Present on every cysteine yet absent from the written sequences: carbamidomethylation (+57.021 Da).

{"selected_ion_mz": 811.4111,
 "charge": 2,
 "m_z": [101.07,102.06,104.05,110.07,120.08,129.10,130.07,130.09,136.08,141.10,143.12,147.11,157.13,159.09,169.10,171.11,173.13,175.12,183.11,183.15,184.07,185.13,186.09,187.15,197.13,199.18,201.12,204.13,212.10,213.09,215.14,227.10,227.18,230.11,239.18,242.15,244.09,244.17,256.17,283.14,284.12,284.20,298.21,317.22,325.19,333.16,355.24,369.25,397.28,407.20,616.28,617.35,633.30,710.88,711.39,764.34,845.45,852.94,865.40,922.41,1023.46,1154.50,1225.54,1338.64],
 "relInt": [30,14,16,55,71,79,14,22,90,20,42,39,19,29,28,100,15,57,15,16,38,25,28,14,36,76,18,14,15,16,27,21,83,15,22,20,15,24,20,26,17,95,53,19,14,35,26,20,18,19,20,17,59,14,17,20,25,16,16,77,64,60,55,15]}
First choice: AVLLAMTGTMPEMTR, probability 0.99
Modifications: none | Formula: C68H120N18O21S3 | Precursor error: +2.4 ppm | Share of listed intensity explained: 38% | Cleavages seen: 11 of 14 | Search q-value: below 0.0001 | From protein: Large ribosomal subunit protein uL5m (mrpl7, Q1K6P0) | Location: 221-235 | Observed mass: 1620.808 Da
Identified fragments:
175.12,y1
407.20,y3
633.30,y5
764.34,y6
865.40,y7
922.41,y8
1023.46,y9
1154.50,y10
1225.54,y11
1338.64,y12
171.11,b2
284.20,b3
397.28,b4
616.28,y5-17
143.12,a2
298.21,int(LLA)
102.06,immonium E
104.05,immonium M

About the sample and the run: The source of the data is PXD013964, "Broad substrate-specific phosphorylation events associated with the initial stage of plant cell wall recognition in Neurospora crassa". Species sampled: Neurospora crassa. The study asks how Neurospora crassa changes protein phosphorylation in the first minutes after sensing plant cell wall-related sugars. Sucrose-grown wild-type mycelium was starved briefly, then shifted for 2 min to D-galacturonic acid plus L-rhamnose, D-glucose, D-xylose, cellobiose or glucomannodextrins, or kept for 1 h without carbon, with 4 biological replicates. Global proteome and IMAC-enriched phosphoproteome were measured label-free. Recorded for this sample: strain: FGSC 2489; genotype: wild type; medium: Vogel's salts, pre-grown on 2% sucrose; treatment: D-galacturonic acid + L-rhamnose; dose: 1 mM each; time: 2 minute. Proteolytic enzyme: trypsin. Tandem mass spectra were obtained on Q Exactive.